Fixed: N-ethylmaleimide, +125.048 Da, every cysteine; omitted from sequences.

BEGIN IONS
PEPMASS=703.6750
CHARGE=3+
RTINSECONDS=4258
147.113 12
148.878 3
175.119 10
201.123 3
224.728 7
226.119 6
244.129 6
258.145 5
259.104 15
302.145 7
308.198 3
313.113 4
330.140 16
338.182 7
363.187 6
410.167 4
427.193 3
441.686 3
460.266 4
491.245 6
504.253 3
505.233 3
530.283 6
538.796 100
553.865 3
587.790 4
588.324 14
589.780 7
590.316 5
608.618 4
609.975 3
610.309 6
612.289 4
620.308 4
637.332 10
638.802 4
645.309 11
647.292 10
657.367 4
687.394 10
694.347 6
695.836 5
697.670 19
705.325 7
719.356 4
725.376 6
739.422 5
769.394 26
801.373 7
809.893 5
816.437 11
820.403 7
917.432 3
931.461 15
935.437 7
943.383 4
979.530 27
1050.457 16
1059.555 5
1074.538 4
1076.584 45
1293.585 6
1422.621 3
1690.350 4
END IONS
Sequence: RVGFQVEDKDDTEVQSEK - 0.99
PTMs: none
Elemental formula: C88H141N25O35
Calculated monoisotopic mass: 2108.0022 Da
Precursor mass error: +0.5 ppm
Organism: Drosophila melanogaster
Neutral mass: 2108.003 Da
Residues the ladder does not order: R1-F4
Peak identities: 697.670 [precursor-H2O³⁺], 1050.457 [y9], 931.461 [b8], 588.324 [b5], 147.113 [y1], 816.437 [b7], 645.309 [b11²⁺], 687.394 [b6], 647.292 [y11²⁺], 589.780 [y10²⁺], 935.437 [y8], 801.373 [b14-NH3²⁺], 820.403 [y7], 530.283 [b9²⁺], 491.245 [y4], 363.187 [y3], 1293.585 [y11], 695.836 [b12²⁺], 590.316 [y5], 1059.555 [b9], 258.145 [y2-H2O], 809.893 [b14²⁺], 719.356 [y6], 587.790 [b10²⁺], 460.266 [b4], 917.432 [b16²⁺], 1422.621 [y12]
Likely co-fragmented peptide: SGNAPPLPTRPANN (2+, m/z 703.36): 259.104 [b3], 330.140 [b4], 427.193 [b5], 637.332 [b7], 769.394 [y7], 979.530 [y9], 1076.584 [y10]

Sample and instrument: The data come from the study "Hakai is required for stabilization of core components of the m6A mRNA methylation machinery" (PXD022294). Source organism: Drosophila melanogaster. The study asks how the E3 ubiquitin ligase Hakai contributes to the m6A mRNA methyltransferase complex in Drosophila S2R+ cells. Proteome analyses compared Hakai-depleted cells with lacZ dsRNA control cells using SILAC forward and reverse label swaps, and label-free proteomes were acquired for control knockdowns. Sample conditions: strain: S2R+; material: cells; genotype: control knockdown (lacZ dsRNA). Protease used: trypsin. The mass spectrometer used was Q Exactive Plus, with HCD as the fragmentation method.